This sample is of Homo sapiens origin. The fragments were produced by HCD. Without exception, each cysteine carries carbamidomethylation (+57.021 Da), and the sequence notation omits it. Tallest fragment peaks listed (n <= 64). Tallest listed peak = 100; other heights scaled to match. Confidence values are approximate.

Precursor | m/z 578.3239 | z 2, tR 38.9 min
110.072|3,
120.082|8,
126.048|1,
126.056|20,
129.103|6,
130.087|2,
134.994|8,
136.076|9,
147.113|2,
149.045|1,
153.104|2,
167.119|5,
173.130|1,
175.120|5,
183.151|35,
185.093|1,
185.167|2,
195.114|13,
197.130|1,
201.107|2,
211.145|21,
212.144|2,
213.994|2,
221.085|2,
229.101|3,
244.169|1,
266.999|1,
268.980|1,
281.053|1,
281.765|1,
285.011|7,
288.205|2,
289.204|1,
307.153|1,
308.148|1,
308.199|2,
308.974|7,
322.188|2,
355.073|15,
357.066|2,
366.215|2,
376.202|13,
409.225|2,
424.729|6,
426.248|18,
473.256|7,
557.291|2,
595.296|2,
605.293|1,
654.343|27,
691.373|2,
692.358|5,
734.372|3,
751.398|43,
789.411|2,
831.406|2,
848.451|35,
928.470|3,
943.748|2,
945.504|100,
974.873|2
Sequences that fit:
1) LPPPPPMPGPR [very high]
PTMs: none | Calculated monoisotopic mass: 1154.6270 Da | Source protein: Survival motor neuron protein (SMN1, Q16637)
Peak annotations: 167.119 is int(PP-CO); 175.120 is y1+; 183.151 is a2+; 195.114 is int(PP); 201.107 is int(PM-CO); 211.145 is b2+; 229.101 is int(PM); 308.199 is b3+; 376.202 is y7++; 409.225 is y4-NH3+; 424.729 is y8++; 426.248 is y4+; 473.256 is y9++; 557.291 is y5+; 654.343 is y6+; 734.372 is y7-NH3+; 751.398 is y7+; 848.451 is y8+; 928.470 is y9-NH3+; 945.504 is y9+